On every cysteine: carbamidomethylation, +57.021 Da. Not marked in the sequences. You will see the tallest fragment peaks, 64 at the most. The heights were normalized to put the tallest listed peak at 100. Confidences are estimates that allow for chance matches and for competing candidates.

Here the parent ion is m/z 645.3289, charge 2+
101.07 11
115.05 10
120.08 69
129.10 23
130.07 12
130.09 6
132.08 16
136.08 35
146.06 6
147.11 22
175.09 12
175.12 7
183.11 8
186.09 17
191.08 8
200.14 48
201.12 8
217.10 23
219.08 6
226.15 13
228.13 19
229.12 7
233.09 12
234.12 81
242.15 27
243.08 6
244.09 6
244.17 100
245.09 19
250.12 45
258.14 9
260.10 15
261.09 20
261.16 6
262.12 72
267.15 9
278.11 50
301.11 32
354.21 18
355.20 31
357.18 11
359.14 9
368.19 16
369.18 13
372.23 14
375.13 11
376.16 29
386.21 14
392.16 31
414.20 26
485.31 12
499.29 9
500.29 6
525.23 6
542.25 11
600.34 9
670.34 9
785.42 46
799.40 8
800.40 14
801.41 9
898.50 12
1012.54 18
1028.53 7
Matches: no peptide assigned

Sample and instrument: The study's record names Caenorhabditis elegans and Homo sapiens. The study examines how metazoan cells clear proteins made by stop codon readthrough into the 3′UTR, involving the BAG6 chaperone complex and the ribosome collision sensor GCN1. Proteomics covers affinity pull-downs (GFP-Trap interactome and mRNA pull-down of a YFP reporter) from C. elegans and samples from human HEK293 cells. Proteins were subjected to digestion with trypsin. MS instrument: Q Exactive HF | fragmentation: HCD.